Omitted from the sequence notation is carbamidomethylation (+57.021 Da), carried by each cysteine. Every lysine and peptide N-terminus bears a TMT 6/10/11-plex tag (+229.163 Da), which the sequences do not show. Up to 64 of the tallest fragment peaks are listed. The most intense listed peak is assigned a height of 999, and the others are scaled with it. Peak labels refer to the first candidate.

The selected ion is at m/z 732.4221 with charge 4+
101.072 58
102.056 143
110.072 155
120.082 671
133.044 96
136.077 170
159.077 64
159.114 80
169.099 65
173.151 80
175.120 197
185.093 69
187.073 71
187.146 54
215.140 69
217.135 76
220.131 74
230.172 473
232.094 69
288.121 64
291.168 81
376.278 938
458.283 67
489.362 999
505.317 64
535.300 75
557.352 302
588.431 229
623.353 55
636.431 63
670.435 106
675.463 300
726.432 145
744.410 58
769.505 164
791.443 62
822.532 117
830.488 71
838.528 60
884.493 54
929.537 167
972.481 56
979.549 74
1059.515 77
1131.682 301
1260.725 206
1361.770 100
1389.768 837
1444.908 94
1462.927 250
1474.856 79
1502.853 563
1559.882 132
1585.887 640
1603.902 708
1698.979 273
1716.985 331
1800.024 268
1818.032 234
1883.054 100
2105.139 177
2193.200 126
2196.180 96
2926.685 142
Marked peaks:
376.278  y1
489.362  y2
588.431  y3
675.463  y4
822.532  y5
1131.682  b6
1260.725  b7
1389.768  b8
1502.853  b9
1603.902  b10
1716.985  b11
1818.032  b12
2105.139  b15
1585.887  b10-H2O
1698.979  b11-H2O
1800.024  b12-H2O
979.549  b14-H2O(2+)
1361.770  a8
1474.856  a9
2926.685  parent
159.077  int. TG
187.073  int. GE
187.146  int. LT-CO
215.140  int. LT
288.121  int. TGE
102.056  E immonium
120.082  F immonium
230.172  whole tag
Best hit: TLTKNDEEITLTTGEFSVLK
Certainty: 0.99
Precursor error: +2.5 ppm
Intensity explained: 71%
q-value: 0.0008
Protein match: Response regulator, OmpR-family (ompR, Q0KBM3)
Precursor neutral mass: 2925.659 Da

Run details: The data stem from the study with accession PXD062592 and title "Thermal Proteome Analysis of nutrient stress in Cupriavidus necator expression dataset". Sample: Cupriavidus necator H16. Cells lysed in urea or heated over a 30–100 °C gradient then lysed; tryptic digestion, TMT-10plex labelling for thermal profiling; nano-LC C18, 300 min gradient; Q Exactive positive mode, top-12 DDA HCD; MaxQuant search. Sample details: strain: H16; material: cells. Proteins were proteolysed with trypsin. Data acquired on Q Exactive. Fragment peaks have been charge-reduced to 1+ wherever their charge could be determined.